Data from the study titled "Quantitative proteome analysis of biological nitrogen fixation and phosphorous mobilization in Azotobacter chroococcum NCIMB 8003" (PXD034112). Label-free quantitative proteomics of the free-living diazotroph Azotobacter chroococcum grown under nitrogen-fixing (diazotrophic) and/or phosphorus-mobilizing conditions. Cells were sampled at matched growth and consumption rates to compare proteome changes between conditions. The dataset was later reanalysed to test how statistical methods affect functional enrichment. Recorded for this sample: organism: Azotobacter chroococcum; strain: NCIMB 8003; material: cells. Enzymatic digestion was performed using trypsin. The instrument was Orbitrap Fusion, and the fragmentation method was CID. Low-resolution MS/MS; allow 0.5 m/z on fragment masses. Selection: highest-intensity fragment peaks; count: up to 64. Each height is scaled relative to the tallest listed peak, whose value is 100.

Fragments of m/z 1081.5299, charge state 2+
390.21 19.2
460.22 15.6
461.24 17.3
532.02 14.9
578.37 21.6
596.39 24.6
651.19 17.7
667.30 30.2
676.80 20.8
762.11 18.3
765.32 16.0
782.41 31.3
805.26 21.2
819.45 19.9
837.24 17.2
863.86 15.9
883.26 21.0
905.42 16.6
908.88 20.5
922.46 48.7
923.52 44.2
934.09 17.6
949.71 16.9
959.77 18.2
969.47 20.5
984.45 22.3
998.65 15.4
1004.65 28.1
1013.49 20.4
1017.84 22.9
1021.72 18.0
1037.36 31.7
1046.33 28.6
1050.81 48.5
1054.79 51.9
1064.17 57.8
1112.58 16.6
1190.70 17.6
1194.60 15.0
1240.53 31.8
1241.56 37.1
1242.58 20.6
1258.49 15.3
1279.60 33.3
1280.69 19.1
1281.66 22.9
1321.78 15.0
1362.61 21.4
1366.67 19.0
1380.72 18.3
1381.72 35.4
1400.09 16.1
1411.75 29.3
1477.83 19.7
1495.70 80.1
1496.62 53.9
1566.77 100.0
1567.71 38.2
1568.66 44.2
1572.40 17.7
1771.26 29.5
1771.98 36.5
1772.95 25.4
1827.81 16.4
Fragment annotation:
596.39	y6
667.30	y7 +A
782.41	y8 +D
883.26	y9 +T
984.45	y10 +T
1112.58	y11 +Q
1240.53	y12 +K
460.22	b5
922.46	b9
1279.60	b12 +KQT
1380.72	b13 +T
1495.70	b14 +D
1566.77	b15 +A
1827.81	b18 +GFG
765.32	y8-17
805.26	b8-18
1362.61	b13-18
1477.83	b14-18
1280.69	b12 isotope
1496.62	b14 isotope
1567.71	b15 isotope
Possible peptides:
#1 SGTLTYEAVKQTTDAGFGQST [almost certain, 99%]
PTMs: none; Monoisotopic mass: 2161.0175 Da; Precursor mass error: +12.8 ppm; Explained intensity: 39%; Cleavages seen: 9 of 20; Neutral mass: 2161.045 Da; Peptide ends: one end was not made by the enzyme; Stretches of unproven order: S1-T5, Y6-V9, G16-G18, Q19-T21